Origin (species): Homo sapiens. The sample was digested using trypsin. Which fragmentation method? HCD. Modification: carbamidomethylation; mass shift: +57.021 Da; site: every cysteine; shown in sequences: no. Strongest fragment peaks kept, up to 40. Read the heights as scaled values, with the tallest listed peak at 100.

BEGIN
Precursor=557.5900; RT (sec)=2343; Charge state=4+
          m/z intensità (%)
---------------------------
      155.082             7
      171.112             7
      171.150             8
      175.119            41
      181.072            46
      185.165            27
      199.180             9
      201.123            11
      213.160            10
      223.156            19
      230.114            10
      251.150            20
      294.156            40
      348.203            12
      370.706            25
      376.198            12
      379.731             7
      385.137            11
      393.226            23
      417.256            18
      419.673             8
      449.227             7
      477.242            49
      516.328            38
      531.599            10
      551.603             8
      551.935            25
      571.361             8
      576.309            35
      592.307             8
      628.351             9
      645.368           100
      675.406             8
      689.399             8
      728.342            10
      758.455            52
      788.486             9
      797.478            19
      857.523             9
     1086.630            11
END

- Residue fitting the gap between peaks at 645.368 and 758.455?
  The peaks are 113.087 apart, matching leucine or isoleucine (L/I) with residue mass 113.084.

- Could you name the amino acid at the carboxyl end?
  R (arginine).

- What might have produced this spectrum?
  1. [Carbamyl]-HIVLKPPTIVTQVIEVNKR - 99%

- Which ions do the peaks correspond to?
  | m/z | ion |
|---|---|
| 175.119 | y1 |
| 181.072 | b1 |
| 185.165 | internal-IV-CO |
| 201.123 | internal-VT |
| 213.160 | internal-IV |
| 230.114 | internal-TQ |
| 294.156 | b2 |
| 379.731 | y6²⁺ |
| 393.226 | b3 |
| 417.256 | y3 |
| 516.328 | y4 |
| 571.361 | b10²⁺ |
| 628.351 | y5-NH3 |
| 645.368 | y5 |
| 758.455 | y6 |
| 797.478 | y14²⁺ |
| 857.523 | y7 |
| 1086.630 | y9 |

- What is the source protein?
  Collagen alpha-3(VI) chain (COL6A3, P12111), residues 426 to 444.